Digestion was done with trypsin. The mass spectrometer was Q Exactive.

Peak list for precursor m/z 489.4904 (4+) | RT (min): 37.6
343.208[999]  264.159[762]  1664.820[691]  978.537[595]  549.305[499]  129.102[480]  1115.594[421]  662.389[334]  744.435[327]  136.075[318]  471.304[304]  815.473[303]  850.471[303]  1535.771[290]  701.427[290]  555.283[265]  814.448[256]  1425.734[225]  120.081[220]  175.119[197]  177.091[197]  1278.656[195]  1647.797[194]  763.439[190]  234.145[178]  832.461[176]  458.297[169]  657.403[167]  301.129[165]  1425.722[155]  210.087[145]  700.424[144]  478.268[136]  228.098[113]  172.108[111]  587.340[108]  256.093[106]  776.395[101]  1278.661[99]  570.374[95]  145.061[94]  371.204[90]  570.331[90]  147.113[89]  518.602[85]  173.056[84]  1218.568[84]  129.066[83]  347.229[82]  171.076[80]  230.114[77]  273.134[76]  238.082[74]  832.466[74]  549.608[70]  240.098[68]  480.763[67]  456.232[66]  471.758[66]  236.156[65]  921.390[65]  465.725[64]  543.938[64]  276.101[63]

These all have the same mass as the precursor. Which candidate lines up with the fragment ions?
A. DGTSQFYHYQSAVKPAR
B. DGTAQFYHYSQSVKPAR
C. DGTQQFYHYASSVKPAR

Answer C: DGTQQFYHYASSVKPAR. Number of matched b and y ions: 7 for A, 8 for B and 15 for C.

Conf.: 99%
Peak identities:
m/z 120.081: F immonium
m/z 136.075: Y immonium
m/z 145.061: a2
m/z 172.108: y3²⁺
m/z 173.056: b2
m/z 175.119: y1
m/z 230.114: int(TQ)
m/z 236.156: y4²⁺
m/z 256.093: b3-H2O
m/z 273.134: int(YH-CO)
m/z 301.129: int(YH)
m/z 343.208: y3
m/z 471.304: y4
m/z 480.763: y9-H2O²⁺
m/z 518.602: y13³⁺
m/z 570.374: y5
m/z 657.403: y6
m/z 744.435: y7
m/z 815.473: y8
m/z 978.537: y9
m/z 1115.594: y10
m/z 1278.661: y11
m/z 1425.722: y12
m/z 1535.771: y13-H2O
m/z 1664.820: y14-NH3